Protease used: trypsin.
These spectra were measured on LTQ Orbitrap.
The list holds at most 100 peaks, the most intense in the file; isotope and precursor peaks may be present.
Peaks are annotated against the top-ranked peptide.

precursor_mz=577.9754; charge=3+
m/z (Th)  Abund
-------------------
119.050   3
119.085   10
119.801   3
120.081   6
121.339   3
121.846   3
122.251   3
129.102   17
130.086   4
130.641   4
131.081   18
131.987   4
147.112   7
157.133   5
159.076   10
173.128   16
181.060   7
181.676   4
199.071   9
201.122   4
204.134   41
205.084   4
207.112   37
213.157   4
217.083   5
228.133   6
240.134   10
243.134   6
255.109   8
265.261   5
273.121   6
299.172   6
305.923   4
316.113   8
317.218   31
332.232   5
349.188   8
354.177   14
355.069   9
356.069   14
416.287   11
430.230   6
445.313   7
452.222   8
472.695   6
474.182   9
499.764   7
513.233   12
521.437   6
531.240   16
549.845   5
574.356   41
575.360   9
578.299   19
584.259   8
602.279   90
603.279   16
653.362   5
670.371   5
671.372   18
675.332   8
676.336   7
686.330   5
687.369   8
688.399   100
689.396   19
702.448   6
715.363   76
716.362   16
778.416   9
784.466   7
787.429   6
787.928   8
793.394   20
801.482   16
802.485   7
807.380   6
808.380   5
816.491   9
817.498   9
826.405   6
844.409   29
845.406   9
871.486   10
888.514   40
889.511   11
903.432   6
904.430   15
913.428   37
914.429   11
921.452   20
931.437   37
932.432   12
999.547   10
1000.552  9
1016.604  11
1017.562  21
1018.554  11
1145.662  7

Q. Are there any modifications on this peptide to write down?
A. No.

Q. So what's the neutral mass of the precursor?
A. Multiplying (m/z − 1.00728) by 3 gives a neutral mass of 1730.904 Da.

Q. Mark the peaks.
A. 147.112 is y_1; 204.134 is y_2; 317.218 is y_3; 416.287 is y_4; 574.356 is y_6; 688.399 is y_7; 801.482 is y_8; 888.514 is y_9; 1017.562 is y_10; 531.240 is b_5; 602.279 is b_6; 715.363 is b_7; 844.409 is b_8; 931.437 is b_9; 129.102 is y_1-H2O; 130.086 is y_1-NH3; 671.372 is y_7-NH3; 871.486 is y_9-NH3; 999.547 is y_10-H2O; 513.233 is b_5-H2O; 913.428 is b_9-H2O; 687.369 is a_7; 131.081 is internal SA-CO; 159.076 is internal SA; 173.128 is internal SL-CO; 199.071 is internal ES-H2O; 201.122 is internal SL; 213.157 is internal VI; 217.083 is internal ES; 228.133 is internal LN; 243.134 is internal IE; 255.109 is internal NGT-H2O; 273.121 is internal NGT; 316.113 is internal AED; 575.360 is y_6 M+1; 603.279 is b_6 M+1; 689.396 is y_7 M+1; 716.362 is b_7 M+1; 802.485 is y_8 M+1; 845.406 is b_8 M+1; 889.511 is y_9 M+1; 914.429 is b_9-H2O M+1; 932.432 is b_9 M+1; 1000.552 is y_10-H2O M+1

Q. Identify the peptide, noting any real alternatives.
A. KSAEDAIESLNGTVIGK (high)

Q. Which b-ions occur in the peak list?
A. b5, b6, b7, b8 and b9.

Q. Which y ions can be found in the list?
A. y1, y2, y3, y4, y6, y7, y8, y9 and y10.